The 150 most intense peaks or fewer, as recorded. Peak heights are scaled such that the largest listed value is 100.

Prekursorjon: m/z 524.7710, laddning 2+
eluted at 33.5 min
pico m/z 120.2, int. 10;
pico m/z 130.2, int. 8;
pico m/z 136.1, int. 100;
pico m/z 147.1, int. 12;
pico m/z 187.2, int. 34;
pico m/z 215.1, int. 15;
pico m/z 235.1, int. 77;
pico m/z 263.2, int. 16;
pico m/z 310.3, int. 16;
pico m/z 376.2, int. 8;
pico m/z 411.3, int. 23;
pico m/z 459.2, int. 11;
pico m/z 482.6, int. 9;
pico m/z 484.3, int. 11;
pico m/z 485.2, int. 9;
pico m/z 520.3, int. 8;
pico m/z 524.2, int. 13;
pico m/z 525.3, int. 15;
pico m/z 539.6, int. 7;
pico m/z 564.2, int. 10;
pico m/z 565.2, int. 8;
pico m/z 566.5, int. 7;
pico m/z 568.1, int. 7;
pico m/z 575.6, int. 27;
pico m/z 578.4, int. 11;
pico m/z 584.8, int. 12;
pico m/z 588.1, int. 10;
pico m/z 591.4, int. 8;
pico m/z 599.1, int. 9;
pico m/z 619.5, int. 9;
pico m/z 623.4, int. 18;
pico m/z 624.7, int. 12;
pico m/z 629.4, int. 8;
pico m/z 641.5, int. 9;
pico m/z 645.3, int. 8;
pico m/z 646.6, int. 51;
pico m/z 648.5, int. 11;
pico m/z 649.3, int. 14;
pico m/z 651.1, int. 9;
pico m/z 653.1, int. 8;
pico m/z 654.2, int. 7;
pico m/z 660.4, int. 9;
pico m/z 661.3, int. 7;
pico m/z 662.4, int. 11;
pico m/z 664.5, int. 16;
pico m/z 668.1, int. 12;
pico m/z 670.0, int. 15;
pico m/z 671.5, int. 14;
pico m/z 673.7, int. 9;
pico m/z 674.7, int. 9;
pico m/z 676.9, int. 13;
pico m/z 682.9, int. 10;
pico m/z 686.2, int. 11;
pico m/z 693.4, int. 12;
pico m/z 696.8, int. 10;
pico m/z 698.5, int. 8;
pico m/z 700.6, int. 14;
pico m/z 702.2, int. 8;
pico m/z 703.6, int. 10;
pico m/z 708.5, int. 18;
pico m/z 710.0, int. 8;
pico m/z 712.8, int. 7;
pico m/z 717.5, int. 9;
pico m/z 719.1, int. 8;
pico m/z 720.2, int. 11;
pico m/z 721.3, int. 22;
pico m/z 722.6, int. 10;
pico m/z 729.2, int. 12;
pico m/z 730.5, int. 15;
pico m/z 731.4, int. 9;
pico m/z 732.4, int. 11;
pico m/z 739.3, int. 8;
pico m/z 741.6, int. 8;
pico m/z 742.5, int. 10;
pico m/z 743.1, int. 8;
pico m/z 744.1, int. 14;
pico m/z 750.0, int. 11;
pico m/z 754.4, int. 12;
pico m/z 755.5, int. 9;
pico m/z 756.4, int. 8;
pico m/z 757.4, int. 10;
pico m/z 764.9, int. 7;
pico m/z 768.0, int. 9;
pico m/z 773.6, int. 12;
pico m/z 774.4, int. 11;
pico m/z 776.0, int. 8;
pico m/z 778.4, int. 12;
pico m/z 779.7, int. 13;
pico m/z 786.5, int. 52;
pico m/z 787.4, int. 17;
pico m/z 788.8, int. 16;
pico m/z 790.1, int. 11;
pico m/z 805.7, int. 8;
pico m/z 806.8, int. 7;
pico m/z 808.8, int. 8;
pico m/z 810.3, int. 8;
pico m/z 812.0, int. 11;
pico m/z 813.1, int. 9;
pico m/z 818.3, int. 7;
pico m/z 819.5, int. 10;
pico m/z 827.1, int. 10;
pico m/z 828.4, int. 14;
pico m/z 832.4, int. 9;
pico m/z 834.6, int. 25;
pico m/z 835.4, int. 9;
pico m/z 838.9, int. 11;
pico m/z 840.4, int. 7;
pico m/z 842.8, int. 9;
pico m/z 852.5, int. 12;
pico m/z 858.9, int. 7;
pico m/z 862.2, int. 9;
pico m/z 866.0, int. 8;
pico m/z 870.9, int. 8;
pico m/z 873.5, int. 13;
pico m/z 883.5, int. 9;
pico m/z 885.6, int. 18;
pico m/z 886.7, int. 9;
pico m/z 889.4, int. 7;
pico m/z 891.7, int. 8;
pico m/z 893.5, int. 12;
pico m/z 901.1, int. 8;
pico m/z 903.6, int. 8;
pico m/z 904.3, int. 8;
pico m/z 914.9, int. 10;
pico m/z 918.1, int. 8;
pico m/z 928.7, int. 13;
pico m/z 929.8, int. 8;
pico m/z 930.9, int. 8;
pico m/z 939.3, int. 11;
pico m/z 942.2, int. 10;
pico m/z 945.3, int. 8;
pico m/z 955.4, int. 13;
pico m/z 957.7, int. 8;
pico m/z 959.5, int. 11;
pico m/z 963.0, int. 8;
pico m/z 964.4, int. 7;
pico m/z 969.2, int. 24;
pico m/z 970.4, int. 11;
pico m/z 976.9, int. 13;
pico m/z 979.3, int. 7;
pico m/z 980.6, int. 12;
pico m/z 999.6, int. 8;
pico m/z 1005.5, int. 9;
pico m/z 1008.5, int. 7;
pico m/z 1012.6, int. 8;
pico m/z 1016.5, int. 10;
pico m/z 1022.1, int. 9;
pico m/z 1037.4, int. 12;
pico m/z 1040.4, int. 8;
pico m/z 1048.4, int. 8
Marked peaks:
147.1 → y1
310.3 → y2
411.3 → y3
671.5 → y5
786.5 → y6
885.6 → y7
263.2 → b2
739.3 → b6
130.2 → y1-17
235.1 → a2
120.2 → imm. F
787.4 → y6+i
886.7 → y7+i
ID: YVDFITYK
How sure: 0.95
Mods: none
Intensity explained: 15%
Bond coverage: 6 of 7
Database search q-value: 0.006
Protein match: Ribosome-binding ATPase YchF (ychF, P57288)
Precursor neutral mass: 1047.527 Da
Order not shown by the fragments: F4-I5

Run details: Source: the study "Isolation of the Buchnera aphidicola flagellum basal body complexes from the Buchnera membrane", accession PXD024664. The sample under study is from Buchnera aphidicola str. APS (Acyrthosiphon pisum). Tests a procedure to isolate flagellum basal body complexes from the membrane of the aphid endosymbiont Buchnera aphidicola. Samples were taken at five successive purification steps (lysate, pH 10, first spin, third spin, final pellet) and analysed by proteomics to follow the enrichment of flagellum-related proteins. Sample details: strain: APS (symbiont of Acyrthosiphon pisum); material: Buchnera cells isolated from pea aphids; host: Acyrthosiphon pisum line LSR1, 4th instar. The proteins underwent trypsin digestion. The mass spectrometer was Orbitrap Fusion. Expect fragment mass errors of up to 0.5 m/z.